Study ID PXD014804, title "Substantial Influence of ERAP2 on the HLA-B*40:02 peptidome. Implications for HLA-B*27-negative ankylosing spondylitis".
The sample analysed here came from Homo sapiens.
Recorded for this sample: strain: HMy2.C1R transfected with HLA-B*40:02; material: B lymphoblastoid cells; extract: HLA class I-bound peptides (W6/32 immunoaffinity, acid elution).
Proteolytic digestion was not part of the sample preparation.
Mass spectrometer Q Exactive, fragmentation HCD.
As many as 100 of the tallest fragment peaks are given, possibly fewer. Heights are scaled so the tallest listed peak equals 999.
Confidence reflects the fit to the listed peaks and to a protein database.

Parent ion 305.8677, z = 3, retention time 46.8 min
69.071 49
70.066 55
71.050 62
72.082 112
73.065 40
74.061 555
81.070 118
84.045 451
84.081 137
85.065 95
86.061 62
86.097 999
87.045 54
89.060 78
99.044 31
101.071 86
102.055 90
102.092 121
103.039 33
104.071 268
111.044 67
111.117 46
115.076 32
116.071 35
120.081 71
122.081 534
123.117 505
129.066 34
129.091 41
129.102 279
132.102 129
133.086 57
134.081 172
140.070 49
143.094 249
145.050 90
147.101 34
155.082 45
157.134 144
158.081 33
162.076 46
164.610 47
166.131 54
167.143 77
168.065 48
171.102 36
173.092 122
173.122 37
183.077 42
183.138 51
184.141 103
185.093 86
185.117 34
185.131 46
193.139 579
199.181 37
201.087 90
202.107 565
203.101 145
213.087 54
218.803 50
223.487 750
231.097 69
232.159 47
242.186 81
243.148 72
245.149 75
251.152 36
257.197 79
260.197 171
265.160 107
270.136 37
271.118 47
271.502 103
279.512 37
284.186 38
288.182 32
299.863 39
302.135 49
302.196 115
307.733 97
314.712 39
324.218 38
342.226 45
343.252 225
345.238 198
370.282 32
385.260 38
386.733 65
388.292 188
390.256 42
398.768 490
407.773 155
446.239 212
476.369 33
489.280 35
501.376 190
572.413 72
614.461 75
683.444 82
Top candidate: TEALIKKL
Match probability: 99%
PTMs: none; Chemical formula: C42H78N10O12; Theoretical neutral mass: 914.5801 Da; Explained intensity: 34%; Backbone bonds with an ion: 7 of 7; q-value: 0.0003; Source protein: Centriolin (CNTRL, Q7Z7A1); Residues: 84-91; Organism: Homo sapiens
Fragment annotation:
y1 +L: 132.102
y2 +K: 260.197
y3 +K: 388.292
y4 +I: 501.376
y5 +L: 614.461
y5 2+: 307.733
y6 2+ +A: 343.252
y7 2+ +E: 407.773
b2 +TE: 231.097
b3 +A: 302.135
y2-H2O: 242.186
y3-H2O: 370.282
y7-H2O 2+: 398.768
b2-H2O: 213.087
a1: 74.061
a2: 203.101
parent-H2O 3+: 299.863
Imm-E-H2O: 84.045
Imm-K-NH3: 84.081
Imm-L/I: 86.097
Imm-E: 102.055